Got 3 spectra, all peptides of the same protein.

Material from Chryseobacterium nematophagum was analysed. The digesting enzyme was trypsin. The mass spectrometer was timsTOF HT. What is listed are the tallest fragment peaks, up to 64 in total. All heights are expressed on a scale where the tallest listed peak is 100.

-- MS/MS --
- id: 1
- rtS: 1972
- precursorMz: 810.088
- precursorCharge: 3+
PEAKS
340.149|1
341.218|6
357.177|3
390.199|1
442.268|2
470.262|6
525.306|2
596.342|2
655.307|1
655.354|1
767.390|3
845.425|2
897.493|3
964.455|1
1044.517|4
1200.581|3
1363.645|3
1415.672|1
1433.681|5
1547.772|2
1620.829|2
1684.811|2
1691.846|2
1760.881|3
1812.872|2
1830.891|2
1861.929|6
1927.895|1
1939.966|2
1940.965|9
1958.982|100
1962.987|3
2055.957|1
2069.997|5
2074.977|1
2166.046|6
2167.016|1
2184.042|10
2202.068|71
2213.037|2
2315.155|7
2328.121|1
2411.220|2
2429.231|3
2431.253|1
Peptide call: IINEPTAAALAYGMDKNHKDQK
Probability correct: 99%
Peak identities:
y18	1958.982
y20	2202.068
y20-H2O	2184.042
y18-H2O	1940.965
y21	2315.155
b3	341.218
y17	1861.929
b4	470.262
y19-H2O	2069.997
y19 2+	1044.517
y16	1760.881
y11	1363.645
y7	897.493
int. INE	357.177
y10	1200.581
y15 2+	845.425
a4	442.268
y13	1547.772
int. PTAAAL	525.306
y3	390.199
y5	655.354

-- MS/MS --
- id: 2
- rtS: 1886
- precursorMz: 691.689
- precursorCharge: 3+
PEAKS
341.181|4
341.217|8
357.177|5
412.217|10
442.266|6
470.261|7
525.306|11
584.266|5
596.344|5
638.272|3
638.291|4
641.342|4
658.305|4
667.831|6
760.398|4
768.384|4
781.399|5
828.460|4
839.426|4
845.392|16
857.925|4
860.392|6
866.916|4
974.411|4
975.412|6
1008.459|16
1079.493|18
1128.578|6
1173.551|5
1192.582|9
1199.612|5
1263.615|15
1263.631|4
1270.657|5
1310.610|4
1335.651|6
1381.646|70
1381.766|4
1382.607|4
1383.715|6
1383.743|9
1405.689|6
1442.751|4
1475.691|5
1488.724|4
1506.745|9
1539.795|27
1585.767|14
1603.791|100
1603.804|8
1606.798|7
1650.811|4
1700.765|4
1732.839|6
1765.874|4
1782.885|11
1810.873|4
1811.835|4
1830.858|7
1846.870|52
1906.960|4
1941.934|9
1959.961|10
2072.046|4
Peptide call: IINEPTAAALAYGM(ox)DKNHK
Probability correct: 99%
Peak identities:
y15	1603.791
y17	1846.870
y15-CH4SO	1539.795
y9	1079.493
y7	845.392
y8	1008.459
y11	1263.615
y15-H2O	1585.767
y17-CH4SO	1782.885
int. PTAAAL	525.306
y18	1959.961
int. PTAAA	412.217
y10	1192.582
y14	1506.745
y18-H2O	1941.934
b3	341.217
b4	470.261
y12 2+	667.831
y16	1732.839
y13	1405.689
a4	442.266
y10-CH4SO	1128.578
y12-CH4SO	1270.657
y11-CH4SO	1199.612
int. INE	357.177
y7-CH4SO	781.399
y16-H2O 2+	857.925
y14-H2O	1488.724
y5	641.342
y16 2+	866.916
int. PTAA	341.181

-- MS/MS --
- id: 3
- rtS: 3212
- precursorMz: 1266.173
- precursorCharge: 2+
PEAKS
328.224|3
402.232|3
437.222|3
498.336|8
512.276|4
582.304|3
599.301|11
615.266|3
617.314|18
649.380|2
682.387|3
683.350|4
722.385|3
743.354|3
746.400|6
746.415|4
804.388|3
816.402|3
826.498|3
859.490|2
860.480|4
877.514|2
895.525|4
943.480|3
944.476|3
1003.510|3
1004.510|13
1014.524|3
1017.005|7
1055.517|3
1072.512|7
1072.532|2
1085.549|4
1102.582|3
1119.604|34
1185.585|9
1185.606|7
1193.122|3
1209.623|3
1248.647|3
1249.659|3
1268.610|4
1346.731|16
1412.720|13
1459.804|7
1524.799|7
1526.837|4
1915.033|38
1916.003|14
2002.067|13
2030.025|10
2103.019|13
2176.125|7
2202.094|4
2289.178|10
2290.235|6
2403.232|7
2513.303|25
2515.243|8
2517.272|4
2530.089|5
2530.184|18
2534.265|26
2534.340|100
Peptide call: IELSSSPQTEINLPYITATATGPK
Probability correct: 99%
Peak identities:
y18	1915.033
y11	1119.604
b6	617.314
y13	1346.731
b13	1412.720
y19	2002.067
b6-H2O	599.301
y22	2289.178
b11	1185.606
y21	2176.125
b10	1072.512
y14	1459.804
y8	746.400
b5-H2O	512.276
b9 isotope	944.476
b9	943.480
y23 2+	1209.623
a3	328.224
y4	402.232
y11-NH3	1102.582
y9	859.490

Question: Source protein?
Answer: Chaperone protein DnaK (dnaK, A0A3M7LBM4).

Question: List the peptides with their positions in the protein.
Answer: IINEPTAAALAYGMDKNHK (166-184), IINEPTAAALAYGMDKNHKDQK (166-187), IELSSSPQTEINLPYITATATGPK (265-288).

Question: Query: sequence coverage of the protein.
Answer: 46 of the 630 residues, or 7%.